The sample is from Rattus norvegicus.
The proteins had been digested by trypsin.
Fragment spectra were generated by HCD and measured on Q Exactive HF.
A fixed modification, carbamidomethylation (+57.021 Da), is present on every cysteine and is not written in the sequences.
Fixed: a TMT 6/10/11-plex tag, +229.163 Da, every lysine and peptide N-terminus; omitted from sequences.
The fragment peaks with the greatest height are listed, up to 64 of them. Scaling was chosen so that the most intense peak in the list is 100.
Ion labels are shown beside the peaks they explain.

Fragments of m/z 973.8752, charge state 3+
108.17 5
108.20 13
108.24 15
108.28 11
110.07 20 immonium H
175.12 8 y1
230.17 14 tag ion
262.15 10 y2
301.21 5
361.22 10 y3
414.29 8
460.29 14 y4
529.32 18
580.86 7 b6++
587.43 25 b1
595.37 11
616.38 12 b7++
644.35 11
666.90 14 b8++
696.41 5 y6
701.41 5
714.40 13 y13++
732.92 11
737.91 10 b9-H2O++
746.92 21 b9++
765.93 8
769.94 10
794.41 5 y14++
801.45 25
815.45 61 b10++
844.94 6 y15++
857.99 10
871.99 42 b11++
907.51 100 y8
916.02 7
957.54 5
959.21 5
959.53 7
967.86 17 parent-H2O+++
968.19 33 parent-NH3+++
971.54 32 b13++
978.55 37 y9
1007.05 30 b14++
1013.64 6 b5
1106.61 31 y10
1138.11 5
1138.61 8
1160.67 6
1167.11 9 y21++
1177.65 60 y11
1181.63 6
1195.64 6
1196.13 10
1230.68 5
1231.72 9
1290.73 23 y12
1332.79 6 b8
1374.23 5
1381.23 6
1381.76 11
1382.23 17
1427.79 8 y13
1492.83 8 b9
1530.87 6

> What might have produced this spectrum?
KPVTEFATCHLAQAPNHVVVSR (secure)

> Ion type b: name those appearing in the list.
b1, b5, b6, b7, b8, b9, b10, b11, b13 and b14.